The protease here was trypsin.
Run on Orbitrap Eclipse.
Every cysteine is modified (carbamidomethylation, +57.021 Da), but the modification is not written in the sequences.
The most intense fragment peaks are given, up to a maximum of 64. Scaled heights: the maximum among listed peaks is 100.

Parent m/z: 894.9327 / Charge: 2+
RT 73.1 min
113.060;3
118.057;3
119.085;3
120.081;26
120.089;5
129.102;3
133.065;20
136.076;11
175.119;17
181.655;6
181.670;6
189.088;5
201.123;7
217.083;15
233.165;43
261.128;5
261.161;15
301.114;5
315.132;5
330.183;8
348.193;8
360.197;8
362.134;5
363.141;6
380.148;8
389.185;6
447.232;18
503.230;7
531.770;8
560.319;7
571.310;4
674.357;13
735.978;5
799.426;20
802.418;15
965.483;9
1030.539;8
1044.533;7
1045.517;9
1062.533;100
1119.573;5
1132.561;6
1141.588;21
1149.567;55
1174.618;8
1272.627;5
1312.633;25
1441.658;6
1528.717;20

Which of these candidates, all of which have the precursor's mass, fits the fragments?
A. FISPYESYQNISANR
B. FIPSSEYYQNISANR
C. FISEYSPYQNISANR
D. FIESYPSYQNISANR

Candidate C: FISEYSPYQNISANR. For the b and y ions, the match counts are 11 for A, 9 for B, 15 for C and 11 for D.

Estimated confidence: 0.99
Ion assignments:
immonium F 120.081
immonium Y 136.076
y1 175.119
internal-SE-CO 189.088
internal-IS 201.123
internal-SE 217.083
a2 233.165
b2 261.161
b3-H2O 330.183
b3 348.193
y3 360.197
internal-SEY-H2O 362.134
internal-SEY 380.148
internal-PYQ 389.185
y4 447.232
y9^2+ 531.770
y5 560.319
y6 674.357
y7 802.418
y8 965.483
y9-H2O 1044.533
y9-NH3 1045.517
y9 1062.533
y10 1149.567
y11 1312.633
y12 1441.658
y13 1528.717